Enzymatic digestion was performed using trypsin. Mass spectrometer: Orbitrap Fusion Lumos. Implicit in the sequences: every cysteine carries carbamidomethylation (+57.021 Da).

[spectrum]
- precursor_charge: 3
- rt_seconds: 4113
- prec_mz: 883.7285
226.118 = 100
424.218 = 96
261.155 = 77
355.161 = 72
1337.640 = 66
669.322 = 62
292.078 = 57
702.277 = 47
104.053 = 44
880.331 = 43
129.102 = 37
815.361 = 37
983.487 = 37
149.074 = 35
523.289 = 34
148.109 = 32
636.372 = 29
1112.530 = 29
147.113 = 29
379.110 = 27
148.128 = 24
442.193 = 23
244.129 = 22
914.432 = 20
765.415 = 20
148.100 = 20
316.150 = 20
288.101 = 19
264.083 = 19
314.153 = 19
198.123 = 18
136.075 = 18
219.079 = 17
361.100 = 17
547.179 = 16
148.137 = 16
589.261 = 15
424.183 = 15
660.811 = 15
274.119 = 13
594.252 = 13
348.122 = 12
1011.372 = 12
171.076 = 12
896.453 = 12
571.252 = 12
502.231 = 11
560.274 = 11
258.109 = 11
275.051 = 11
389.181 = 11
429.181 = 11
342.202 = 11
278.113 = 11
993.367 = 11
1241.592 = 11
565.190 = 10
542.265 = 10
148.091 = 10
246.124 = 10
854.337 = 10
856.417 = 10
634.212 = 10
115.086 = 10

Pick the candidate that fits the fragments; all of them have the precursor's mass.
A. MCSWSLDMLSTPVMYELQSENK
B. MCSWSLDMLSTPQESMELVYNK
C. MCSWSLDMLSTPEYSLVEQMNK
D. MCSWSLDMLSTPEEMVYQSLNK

Candidate B.

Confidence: 99%
Fragment annotation:
- 147.113: y1
- 261.155: y2
- 424.218: y3
- 523.289: y4
- 636.372: y5
- 765.415: y6
- 896.453: y7
- 983.487: y8
- 1112.530: y9
- 1337.640: y11
- 669.322: y11 2+
- 292.078: b2
- 379.110: b3
- 565.190: b4
- 880.331: b7
- 1011.372: b8
- 129.102: y1-H2O
- 244.129: y2-NH3
- 660.811: y11-NH3 2+
- 361.100: b3-H2O
- 547.179: b4-H2O
- 634.212: b5-H2O
- 993.367: b8-H2O
- 264.083: a2
- 198.123: PQ-CO internal
- 219.079: SM internal
- 226.118: PQ internal
- 246.124: SW-CO internal
- 258.109: QE internal
- 274.119: SW internal
- 278.113: YN internal
- 316.150: SLD internal
- 342.202: ELV internal
- 348.122: ESM internal
- 355.161: PQE internal
- 442.193: PQES internal
- 502.231: WSLD internal
- 702.277: PQESME internal
- 104.053: immonium M
- 136.075: immonium Y